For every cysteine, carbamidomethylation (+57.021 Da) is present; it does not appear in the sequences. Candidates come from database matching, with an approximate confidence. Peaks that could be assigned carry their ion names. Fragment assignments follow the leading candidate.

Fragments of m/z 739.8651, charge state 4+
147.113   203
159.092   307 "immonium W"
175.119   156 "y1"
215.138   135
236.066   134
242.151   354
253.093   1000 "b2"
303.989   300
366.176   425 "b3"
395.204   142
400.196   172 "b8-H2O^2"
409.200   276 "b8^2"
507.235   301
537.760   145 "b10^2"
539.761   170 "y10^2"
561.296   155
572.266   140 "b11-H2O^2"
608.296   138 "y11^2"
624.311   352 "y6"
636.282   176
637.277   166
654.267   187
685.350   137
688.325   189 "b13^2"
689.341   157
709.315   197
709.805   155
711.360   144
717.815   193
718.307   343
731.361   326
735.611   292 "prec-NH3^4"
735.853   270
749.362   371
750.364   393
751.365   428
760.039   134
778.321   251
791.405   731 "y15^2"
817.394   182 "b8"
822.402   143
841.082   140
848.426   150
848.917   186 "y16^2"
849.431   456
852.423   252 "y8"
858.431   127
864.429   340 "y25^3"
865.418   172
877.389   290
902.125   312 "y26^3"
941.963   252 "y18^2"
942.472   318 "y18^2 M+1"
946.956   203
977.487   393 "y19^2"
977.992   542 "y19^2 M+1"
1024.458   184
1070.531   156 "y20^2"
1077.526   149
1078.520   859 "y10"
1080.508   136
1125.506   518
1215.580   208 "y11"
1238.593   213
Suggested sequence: DHLAAATHWASVDPAVVHPELN(+0.98)GAAYSR (0.90)
PTMs: deamidation on N22 | Elemental formula: C131H194N38O41 | Explained intensity: 50% | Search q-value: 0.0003 | Species: Bos taurus | Neutral mass: 2955.431 Da | Order not fixed by the main ion series: D1-H2, A4-H8, S11-V12, P14-V17, P19-E20, L21-N22, G23-S27

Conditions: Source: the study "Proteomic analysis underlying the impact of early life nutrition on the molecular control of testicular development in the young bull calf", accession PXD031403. The origin of the sample is Bos taurus. Conditions of this sample: material: testes parenchyma. Peptides were produced with trypsin as the protease. Instrument = Q Exactive; fragmentation = HCD.